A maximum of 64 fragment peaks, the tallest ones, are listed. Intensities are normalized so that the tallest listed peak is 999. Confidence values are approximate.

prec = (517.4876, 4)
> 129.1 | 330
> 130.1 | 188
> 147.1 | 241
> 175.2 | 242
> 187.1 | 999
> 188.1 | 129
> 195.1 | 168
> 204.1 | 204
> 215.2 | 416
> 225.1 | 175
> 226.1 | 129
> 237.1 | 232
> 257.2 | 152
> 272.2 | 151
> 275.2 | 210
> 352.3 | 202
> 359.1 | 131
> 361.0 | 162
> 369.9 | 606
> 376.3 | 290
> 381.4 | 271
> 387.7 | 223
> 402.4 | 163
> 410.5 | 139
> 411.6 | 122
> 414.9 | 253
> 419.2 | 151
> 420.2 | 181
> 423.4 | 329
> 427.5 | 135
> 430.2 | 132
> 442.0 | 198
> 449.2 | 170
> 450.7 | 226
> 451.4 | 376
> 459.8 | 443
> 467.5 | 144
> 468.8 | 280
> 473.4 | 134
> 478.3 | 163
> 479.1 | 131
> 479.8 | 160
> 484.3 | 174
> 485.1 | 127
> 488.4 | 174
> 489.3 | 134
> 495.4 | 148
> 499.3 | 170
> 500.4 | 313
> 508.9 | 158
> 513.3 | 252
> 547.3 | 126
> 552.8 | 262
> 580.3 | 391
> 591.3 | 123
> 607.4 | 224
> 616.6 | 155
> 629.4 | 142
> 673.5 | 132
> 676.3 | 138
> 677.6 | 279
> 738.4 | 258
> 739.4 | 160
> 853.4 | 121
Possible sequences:
  TLVHSSS[Phospho]DGHIDPQHTAGK | 40%
  TLVHSS[Phospho]SDGHIDPQHTAGK | 30%
  TLVHS[Phospho]SSDGHIDPQHTAGK | 25%
The fragments leave the site open.
Measured neutral mass: 2065.921 Da
Assigned peaks, assuming the first:
- y1-H2O, 129.1
- y1, 147.1
- a2, 187.1
- y2, 204.1
- b2, 215.2
- y3-H2O or y5²⁺, 257.2
- y3, 275.2
- y7²⁺, 369.9
- y4, 376.3
- b4, 451.4
- y5, 513.3
- y7, 738.4
- y7 M+1, 739.4
- y8, 853.4

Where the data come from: Sample from Mus musculus. These spectra were measured on Orbitrap Fusion Lumos. Low-resolution MS/MS; allow 0.5 m/z on fragment masses.